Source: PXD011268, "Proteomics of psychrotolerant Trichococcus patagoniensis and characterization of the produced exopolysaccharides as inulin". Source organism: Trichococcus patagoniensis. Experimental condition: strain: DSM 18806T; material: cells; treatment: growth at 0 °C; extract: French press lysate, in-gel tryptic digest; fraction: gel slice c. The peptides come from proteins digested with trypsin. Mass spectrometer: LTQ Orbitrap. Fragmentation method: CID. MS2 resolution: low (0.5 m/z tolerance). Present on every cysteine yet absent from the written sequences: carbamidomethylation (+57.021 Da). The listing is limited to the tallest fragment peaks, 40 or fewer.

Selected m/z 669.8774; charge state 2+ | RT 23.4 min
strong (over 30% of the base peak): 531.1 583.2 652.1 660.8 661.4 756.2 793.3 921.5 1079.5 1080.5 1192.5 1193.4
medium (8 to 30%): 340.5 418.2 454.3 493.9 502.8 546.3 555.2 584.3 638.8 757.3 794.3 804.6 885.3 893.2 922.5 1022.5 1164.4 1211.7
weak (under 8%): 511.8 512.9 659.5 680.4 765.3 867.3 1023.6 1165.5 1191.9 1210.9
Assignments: y4 = 418.2 | y5 +Q = 546.3 | y6 +L = 659.5 | y7 +P = 756.2 | y8 +E = 885.3 | b4 = 454.3 | b5 +E = 583.2 | b6 +P = 680.4 | b7 +L = 793.3 | b8 +Q = 921.5 | b9 +T = 1022.5 | b9^2+ = 511.8 | b10 +G = 1079.5 | b11 +L = 1192.5 | a5 = 555.2 | a7 = 765.3 | precursor-18^2+ = 660.8 | b5 M+1 = 584.3 | y7 M+1 = 757.3 | b7 M+1 = 794.3 | b8 M+1 = 922.5 | b10 M+1 = 1080.5 | b11 M+1 = 1193.4
Top candidate: [Gln->pyro-Glu]-QSVREPLQTGLK
Confidence: 0.99
Monoisotopic mass: 1337.7303 Da
Precursor error: +7.4 ppm
Matched intensity: 74%
Cleavages seen: 8 of 11
Source protein: ATP synthase subunit alpha (atpA, A0A2T5IN56)
Neutral mass: 1337.740 Da
Order not fixed by the main ion series: Q1-R4